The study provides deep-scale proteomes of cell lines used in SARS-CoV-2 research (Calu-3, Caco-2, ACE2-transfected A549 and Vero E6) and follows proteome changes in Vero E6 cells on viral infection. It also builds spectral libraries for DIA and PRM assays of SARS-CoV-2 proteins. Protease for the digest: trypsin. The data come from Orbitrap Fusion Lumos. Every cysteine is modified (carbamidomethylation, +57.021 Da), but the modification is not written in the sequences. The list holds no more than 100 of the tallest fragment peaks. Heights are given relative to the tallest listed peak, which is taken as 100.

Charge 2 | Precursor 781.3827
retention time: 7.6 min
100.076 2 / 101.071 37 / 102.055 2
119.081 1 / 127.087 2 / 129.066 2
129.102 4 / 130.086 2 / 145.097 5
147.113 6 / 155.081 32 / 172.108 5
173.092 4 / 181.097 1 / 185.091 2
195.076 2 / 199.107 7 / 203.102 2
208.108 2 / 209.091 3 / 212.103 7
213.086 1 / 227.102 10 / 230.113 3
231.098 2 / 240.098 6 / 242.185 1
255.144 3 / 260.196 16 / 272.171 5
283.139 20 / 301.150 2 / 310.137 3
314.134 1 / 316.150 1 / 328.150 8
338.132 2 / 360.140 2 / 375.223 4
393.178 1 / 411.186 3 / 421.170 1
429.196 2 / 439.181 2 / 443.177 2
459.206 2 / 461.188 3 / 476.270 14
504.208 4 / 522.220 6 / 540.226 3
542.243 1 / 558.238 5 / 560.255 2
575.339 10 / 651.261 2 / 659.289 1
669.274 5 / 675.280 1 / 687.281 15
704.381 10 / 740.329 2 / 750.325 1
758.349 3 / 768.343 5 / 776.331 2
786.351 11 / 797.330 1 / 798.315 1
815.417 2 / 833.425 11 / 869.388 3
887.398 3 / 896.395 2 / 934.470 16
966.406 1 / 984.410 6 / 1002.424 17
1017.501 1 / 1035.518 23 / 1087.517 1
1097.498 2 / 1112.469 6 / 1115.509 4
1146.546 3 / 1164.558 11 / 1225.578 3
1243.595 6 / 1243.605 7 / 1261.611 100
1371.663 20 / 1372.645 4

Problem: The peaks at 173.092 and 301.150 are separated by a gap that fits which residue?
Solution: For a gap of 128.058, the match is glutamine (Q), with residue mass 128.059.

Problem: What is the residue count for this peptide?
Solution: It has 14 residues.

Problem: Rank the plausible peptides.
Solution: ATQPETTEEVTDLK (near certain, 99%)

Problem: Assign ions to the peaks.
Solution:
1261.611  y11
101.071  imm. Q
155.081  b2-18
1035.518  y9
283.139  b3-18
1371.663  y12-18
934.470  y8
260.196  y2
687.281  int. PETTEE
476.270  y4
833.425  y7
1164.558  y10
704.381  y6
575.339  y5
227.102  int. PE
328.150  int. PET
212.103  int. TQ-18
199.107  int. PE-28
1243.605  y11-18
147.113  y1
558.238  int. PETTE
145.097  a2
1372.645  y12-17
375.223  y3
173.092  b2
129.102  y1-18
1146.546  y10-18
310.137  int. PET-18
461.188  int. ETTE
209.091  int. PE-18
230.113  int. TQ
185.091  int. TT-18
301.150  b3
429.196  int. PETT
459.206  int. TEEV
130.086  y1-17
360.140  int. TEE
102.055  imm. E
815.417  y7-18
231.098  int. ET
203.102  int. TT
1017.501  y9-18
242.185  y2-18
213.086  int. ET-18
316.150  int. VTD